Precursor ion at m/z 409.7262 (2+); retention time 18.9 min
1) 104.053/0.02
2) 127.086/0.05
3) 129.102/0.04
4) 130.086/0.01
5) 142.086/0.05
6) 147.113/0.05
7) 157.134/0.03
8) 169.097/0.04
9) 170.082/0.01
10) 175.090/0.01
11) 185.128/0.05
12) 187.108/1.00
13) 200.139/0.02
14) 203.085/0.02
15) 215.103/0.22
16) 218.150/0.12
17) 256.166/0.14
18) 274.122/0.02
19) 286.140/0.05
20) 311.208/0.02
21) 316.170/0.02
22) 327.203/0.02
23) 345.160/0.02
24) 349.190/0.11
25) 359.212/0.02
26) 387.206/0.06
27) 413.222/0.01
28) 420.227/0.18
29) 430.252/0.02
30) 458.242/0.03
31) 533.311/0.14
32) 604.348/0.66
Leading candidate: DVALAMAK (confidence 99%)
Modifications: none
Chemical formula: C35H63N9O11S
Theoretical neutral mass: 817.4368 Da
Error: +1.3 ppm
Matched intensity: 91%
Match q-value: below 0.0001
Residues whose order the peaks leave open: D1-V2
Fragment assignments:
m/z 147.11: y1
m/z 218.15: y2
m/z 349.19: y3
m/z 420.23: y4
m/z 533.31: y5
m/z 604.35: y6
m/z 215.10: b2
m/z 286.14: b3
m/z 129.10: y1-H2O
m/z 130.09: y1-NH3
m/z 200.14: y2-H2O
m/z 187.11: a2
m/z 157.13: int AL-CO
m/z 175.09: int AM-CO
m/z 185.13: int AL
m/z 203.09: int AM
m/z 256.17: int ALA
m/z 274.12: int AMA
m/z 316.17: int LAM
m/z 387.21: int ALAM
m/z 104.05: immonium M

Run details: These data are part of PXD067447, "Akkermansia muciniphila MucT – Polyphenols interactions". The biological source of the sample is Akkermansia muciniphila ATCC BAA-835. Conditions of this sample: strain: MucT (ATCC BAA-835); material: cells; medium: basal medium; treatment: vehicle control; time: 12 h. The enzyme used for digestion was trypsin. The fragmentation method was HCD, and the measurements were made on Orbitrap Exploris 480.